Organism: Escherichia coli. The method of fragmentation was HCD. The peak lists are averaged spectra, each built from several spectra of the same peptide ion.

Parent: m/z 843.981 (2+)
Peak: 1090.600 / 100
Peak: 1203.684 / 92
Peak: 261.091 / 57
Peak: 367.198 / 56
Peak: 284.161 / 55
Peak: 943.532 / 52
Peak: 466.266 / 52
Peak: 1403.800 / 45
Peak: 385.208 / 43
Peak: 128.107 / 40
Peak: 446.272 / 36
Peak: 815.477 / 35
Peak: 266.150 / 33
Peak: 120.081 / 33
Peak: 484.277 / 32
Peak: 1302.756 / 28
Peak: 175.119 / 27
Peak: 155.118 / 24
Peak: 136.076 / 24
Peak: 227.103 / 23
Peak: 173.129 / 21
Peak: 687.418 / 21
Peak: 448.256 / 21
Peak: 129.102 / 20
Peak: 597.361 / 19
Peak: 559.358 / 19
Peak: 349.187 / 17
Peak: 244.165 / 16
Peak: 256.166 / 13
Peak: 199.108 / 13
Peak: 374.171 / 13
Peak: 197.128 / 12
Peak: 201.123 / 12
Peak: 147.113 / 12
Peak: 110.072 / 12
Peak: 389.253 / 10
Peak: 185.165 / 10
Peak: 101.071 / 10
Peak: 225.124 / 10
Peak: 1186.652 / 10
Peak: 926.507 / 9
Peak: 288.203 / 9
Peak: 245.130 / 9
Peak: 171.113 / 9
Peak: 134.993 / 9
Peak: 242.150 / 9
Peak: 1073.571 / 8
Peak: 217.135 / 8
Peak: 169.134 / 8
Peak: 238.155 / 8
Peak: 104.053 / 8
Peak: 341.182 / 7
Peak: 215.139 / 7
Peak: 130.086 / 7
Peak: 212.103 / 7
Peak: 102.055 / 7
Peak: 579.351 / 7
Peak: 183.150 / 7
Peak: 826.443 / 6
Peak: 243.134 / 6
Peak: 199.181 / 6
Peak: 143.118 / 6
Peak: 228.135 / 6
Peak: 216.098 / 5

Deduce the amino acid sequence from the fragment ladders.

From precursor m/z 843.981 and charge 2+, the neutral mass comes to 1685.947 Da.

Starting from water plus a proton (19.018), the y series reads from the C-terminus:
y1 175.119: +156.101 = R
y2 288.203: +113.084 = L/I
y3 389.253: +101.050 = T
y4 446.272: +57.019 = G
y5 559.358: +113.086 = L/I
y6 687.418: +128.060 = Q
y7 815.477: +128.059 = Q
y8 943.532: +128.055 = Q
y9 1090.600: +147.068 = F
y10 1203.684: +113.084 = L/I
y11 1302.756: +99.072 = V
y12 1403.800: +101.044 = T
Final y -> MH+: 283.15 = residues not identified by this step

Beginning at a proton (1.007), read the b ions from the N-terminus:
b? 284.161: +283.154 = residues not identified by this step
b? 385.208: +101.047 = T
b? 484.277: +99.069 = V
b? 597.361: +113.084 = L/I

Combined: <gap 283.154>TVLFQQQLGTLR. These steps give only the mass of each gap. Each L may be isoleucine.

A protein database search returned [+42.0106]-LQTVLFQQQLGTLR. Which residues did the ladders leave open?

283.154: [+42.0106]-LQ, 283.153 by calculation
Peptide mass: 1685.946 Da (calculated).

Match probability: 99%
Ion assignments: 101.071 immonium Q, 120.081 immonium F, 128.107 a1, 143.118 internal LG-28, 171.113 internal LG, 173.129 internal TV-28, 175.119 y1, 197.128 internal TL-18, 201.123 internal TV, 215.139 internal TL, 242.150 internal QL, 256.166 a2, 266.150 b2-18, 284.161 b2, 288.203 y2, 367.198 b3-18, 385.208 b3, 389.253 y3, 446.272 y4, 466.266 b4-18, 484.277 b4, 559.358 y5, 579.351 b5-18, 597.361 b5, 687.418 y6, 815.477 y7, 926.507 y8-17, 943.532 y8, 1073.571 y9-17, 1090.600 y9, 1186.652 y10-17, 1203.684 y10, 1302.756 y11, 1403.800 y12